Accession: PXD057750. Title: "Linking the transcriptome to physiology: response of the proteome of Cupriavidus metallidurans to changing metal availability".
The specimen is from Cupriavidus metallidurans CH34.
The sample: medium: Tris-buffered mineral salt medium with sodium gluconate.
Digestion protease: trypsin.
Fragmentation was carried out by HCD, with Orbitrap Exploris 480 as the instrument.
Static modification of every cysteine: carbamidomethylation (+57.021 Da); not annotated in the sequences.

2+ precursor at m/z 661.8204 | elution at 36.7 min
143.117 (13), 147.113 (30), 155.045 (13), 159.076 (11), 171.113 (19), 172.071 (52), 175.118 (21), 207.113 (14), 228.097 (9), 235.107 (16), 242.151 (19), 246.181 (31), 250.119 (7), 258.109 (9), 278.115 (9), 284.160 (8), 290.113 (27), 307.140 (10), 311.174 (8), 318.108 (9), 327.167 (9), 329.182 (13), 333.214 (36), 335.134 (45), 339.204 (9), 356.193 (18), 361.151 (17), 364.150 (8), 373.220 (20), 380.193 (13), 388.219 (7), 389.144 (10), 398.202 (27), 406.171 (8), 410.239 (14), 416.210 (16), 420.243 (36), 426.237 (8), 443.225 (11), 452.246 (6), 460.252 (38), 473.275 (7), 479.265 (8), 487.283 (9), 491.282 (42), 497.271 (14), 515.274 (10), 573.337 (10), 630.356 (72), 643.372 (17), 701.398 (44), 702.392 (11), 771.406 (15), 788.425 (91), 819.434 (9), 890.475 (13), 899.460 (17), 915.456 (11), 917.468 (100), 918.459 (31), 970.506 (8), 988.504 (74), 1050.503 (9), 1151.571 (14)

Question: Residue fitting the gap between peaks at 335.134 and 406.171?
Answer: A gap of 71.037 fits alanine (A), residue mass 71.037.

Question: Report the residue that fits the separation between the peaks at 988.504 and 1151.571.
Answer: Observed 163.067, residue mass 163.063, matched to tyrosine (Y).

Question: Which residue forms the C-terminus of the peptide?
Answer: R, arginine.

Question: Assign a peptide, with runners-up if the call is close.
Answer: GNYAESAGLSPTR
Conf.: 0.99

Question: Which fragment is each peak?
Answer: 917.468 = y9 | 788.425 = y8 | 988.504 = y10 | 630.356 = y6 | 172.071 = b2 | 335.134 = b3 | 701.398 = y7 | 460.252 = y4 | 175.118 = y1 | 373.220 = y3 | 242.151 = internal AGL | 171.113 = internal GL | 356.193 = y3-NH3 | 899.460 = y9-H2O | 235.107 = internal YA | 771.406 = y8-NH3 | 207.113 = internal YA-CO | 1151.571 = y11 | 143.117 = internal GL-CO | 155.045 = b2-NH3 | 329.182 = internal SAGL | 159.076 = internal SA | 443.225 = y4-NH3 | 389.144 = b4-NH3 | 307.140 = a3 | 573.337 = y5 | 318.108 = b3-NH3 | 278.115 = internal NY | 406.171 = b4 | 364.150 = internal YAE | 250.119 = internal NY-CO

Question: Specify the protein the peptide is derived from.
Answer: DL-methionine transporter subunit periplasmic-binding component of ABC superfamily (metQ, Q1LQF4), residues 196 to 208.

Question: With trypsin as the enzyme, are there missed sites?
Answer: No missed sites.